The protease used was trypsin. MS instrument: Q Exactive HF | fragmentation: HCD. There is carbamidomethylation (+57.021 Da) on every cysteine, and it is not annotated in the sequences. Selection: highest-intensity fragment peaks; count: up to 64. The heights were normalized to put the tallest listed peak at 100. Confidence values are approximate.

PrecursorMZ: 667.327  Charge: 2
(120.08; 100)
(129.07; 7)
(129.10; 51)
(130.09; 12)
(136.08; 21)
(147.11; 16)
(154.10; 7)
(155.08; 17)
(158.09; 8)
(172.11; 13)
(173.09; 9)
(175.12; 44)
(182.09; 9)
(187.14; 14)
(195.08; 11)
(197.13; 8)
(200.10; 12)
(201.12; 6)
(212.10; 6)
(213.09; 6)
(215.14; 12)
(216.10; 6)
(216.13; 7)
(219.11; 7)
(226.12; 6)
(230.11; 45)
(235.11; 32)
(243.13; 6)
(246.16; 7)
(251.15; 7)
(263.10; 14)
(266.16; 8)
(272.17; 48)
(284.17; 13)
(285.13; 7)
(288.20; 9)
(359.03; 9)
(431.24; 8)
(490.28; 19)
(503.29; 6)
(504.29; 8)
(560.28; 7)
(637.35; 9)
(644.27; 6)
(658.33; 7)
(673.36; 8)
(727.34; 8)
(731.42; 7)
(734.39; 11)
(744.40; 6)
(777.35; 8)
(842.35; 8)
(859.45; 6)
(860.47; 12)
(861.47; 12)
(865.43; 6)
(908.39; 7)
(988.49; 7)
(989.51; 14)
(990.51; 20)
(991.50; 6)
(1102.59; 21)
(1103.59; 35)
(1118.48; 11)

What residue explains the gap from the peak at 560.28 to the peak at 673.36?
The interval measures 113.08 and matches leucine or isoleucine (L/I), residue mass 113.08.

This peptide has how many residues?
Its length is 11 residues.

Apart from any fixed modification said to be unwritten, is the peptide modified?
Modifications to report: none.

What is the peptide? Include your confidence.
QAFDQALEFHK - 0.99

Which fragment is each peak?
y1 147.11, y2 284.17, y3 431.24, y4 560.28, y5 673.36, y6 744.40, b2 200.10, y1-H2O 129.10, y1-NH3 130.09, y2-H2O 266.16, b2-H2O 182.09, b6-NH3 644.27, a2 172.11, prec-H2O^2 658.33, imm(F) 120.08

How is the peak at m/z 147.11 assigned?
The peak at m/z 147.11 is the ion y1, which here means the last residue (K), charge 1+.

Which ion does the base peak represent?
That's imm(F) at m/z 120.08, in other words the immonium ion of phenylalanine.

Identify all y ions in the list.
y1, y2, y3, y4, y5 and y6.

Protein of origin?
AT-rich interactive domain-containing protein 4B (Arid4b, A2CG63), residues 247 to 257.